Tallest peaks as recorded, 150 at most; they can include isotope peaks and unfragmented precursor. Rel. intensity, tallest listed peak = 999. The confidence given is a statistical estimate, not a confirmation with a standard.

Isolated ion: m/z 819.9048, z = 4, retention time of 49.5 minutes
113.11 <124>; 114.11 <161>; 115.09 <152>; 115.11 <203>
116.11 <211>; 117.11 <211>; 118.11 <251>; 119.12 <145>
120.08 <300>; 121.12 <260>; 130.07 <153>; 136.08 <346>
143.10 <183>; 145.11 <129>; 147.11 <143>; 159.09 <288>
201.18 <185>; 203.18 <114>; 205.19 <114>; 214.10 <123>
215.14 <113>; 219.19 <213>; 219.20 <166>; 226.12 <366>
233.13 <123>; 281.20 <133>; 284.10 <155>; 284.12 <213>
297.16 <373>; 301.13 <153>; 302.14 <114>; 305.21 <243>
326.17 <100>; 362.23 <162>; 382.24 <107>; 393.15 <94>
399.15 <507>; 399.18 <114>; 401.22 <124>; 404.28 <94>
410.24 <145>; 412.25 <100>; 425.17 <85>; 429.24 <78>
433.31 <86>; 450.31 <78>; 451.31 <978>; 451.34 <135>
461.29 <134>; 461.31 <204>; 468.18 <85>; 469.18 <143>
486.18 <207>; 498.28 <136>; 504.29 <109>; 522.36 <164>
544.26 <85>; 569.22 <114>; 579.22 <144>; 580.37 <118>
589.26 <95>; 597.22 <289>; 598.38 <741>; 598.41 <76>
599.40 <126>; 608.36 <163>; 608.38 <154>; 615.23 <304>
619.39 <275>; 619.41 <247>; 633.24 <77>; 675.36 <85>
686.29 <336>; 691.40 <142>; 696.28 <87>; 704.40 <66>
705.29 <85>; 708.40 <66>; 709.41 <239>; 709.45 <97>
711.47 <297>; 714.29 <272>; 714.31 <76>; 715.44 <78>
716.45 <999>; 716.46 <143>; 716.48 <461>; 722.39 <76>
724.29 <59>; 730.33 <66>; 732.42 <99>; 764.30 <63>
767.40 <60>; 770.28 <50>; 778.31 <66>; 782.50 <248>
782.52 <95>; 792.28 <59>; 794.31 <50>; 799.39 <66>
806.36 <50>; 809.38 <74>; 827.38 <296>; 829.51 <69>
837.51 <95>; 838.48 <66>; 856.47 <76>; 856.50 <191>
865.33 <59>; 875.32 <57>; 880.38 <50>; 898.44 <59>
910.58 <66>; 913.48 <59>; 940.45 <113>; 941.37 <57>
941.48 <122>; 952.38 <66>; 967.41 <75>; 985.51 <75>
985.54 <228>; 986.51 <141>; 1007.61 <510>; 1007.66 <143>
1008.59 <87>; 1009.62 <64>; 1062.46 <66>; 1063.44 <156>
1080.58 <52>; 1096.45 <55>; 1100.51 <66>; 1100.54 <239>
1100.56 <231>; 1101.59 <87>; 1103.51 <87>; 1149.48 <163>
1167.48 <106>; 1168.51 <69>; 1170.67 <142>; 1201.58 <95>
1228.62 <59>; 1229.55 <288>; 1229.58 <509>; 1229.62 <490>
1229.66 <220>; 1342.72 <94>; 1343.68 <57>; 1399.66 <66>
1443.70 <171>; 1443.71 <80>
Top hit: WNYDGSSTGQAPGEDSEVILYPQAIFK[iTRAQ8plex]
Confidence: fairly confident, 90%
Other possibilities: none
Modifications: an iTRAQ 8-plex tag on K27
Precursor mass error: -0.9 ppm
Bonds covered: 11 of 26
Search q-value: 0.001
Observed mass: 3275.590 Da
Ions assigned: y1 (451.31); y2 (598.38); y6 (1007.61); internal PGED (399.15); internal QAP (297.16); internal APG (226.12); imm(Y) (136.08); internal PGEDSE (615.23); y3 (711.47); imm(W) (159.09); tag reporter (121.12); tag reporter (118.11); y4 (782.50); cleaved tag (305.21); internal PGE (284.12); tag reporter (116.11); tag reporter (117.11); internal PGEDS (486.18); tag reporter (115.11); y12²⁺ (856.50); tag reporter (114.11); b2-NH3 (284.10); b2 (301.13); internal PQAI (410.24); tag reporter (119.12); b4 (579.22); y7 (1170.67); tag reporter (113.11); y2-H2O (580.37); b11 (1167.48); y1-H2O (433.31); b7-H2O (792.28); b10 (1096.45)

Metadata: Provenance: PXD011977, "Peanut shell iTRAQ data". The sample derives from Arachis hypogaea. Sample conditions: run type: fraction series; material: shell; extract: high-pH reversed-phase peptide fraction; itraq channels: mixed treatment conditions. The digestion used trypsin. The measurements were made on TripleTOF 5600.